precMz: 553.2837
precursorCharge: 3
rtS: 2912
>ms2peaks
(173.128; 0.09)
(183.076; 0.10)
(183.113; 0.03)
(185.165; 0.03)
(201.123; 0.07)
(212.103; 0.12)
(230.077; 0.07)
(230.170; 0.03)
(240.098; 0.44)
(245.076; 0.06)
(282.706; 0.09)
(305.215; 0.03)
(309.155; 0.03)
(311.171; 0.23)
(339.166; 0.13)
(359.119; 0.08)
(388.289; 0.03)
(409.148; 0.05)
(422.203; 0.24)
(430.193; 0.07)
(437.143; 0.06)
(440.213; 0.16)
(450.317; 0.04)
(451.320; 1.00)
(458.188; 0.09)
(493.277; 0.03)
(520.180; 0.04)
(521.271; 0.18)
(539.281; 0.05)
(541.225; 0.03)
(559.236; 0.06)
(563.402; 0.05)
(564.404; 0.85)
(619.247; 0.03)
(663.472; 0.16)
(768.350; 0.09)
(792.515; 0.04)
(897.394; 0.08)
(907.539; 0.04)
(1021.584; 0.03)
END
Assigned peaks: y1 +K(+304.21) 451.320, y2 +I 564.404, y2 2+ 282.706, y3 +V 663.472, y4 +E 792.515, y5 +D 907.539, y6 +N 1021.584, b4 437.143, b2-H3PO4 183.076, b3-H3PO4 240.098, b4-H3PO4 339.166, b5-H3PO4 440.213, b5-H2O 520.180, b6-H3PO4 539.281, b6-H2O 619.247, b8-H3PO4 768.350, b9-H3PO4 897.394, a4 409.148, internal VT-CO 173.128, internal VT-H2O 183.113, internal VT 201.123, internal ND 230.077, internal DE 245.076, internal NDE 359.119, internal TVND 430.193, internal VNDE 458.188, intact tag 305.215
Best match: (+42.01)-AS(+79.97)GVTVNDEVIK(+304.21)
ID confidence: 99%
Formula: C62[13C]7H118N15[15N]2O27P
Calculated mass: 1656.8296 Da
Matched intensity: 78%
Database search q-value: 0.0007
Protein match: Cofilin-2 (CFL2, Q9Y281)
Observed mass: 1656.829 Da

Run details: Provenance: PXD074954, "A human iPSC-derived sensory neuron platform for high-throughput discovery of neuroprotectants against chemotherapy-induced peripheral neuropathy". Species sampled: Homo sapiens. The peptides result from digestion with trypsin. The fragmentation method was HCD, and the measurements were made on Orbitrap Ascend.